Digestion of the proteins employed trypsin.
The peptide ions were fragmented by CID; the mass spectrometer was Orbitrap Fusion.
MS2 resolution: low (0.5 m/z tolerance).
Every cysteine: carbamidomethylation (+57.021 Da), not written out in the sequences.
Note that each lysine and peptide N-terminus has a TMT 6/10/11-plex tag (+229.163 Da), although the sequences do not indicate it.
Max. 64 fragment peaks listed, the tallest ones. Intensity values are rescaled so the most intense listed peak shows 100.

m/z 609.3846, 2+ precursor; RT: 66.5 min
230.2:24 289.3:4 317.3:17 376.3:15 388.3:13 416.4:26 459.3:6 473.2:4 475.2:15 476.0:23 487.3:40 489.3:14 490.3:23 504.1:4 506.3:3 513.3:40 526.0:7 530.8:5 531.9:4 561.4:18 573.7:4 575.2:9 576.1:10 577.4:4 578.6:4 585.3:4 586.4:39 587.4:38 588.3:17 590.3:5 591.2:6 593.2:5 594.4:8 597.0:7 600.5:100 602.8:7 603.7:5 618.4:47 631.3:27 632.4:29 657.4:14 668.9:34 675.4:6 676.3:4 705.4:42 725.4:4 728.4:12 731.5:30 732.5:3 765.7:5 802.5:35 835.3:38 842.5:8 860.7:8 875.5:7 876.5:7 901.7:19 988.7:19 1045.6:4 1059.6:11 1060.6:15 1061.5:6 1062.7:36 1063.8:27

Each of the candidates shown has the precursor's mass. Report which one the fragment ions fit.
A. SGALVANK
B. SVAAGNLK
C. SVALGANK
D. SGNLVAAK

Candidate C.

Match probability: 99%
Marked peaks:
ion	m/z
y1	376.3
y2	490.3
y3	561.4
y4	618.4
y5	731.5
y6	802.5
y7	901.7
b1	317.3
b2	416.4
b3	487.3
b5	657.4
b6	728.4
b7	842.5
a1	289.3
a2	388.3
a3	459.3
precursor-H2O++	600.5
y5 iso1	732.5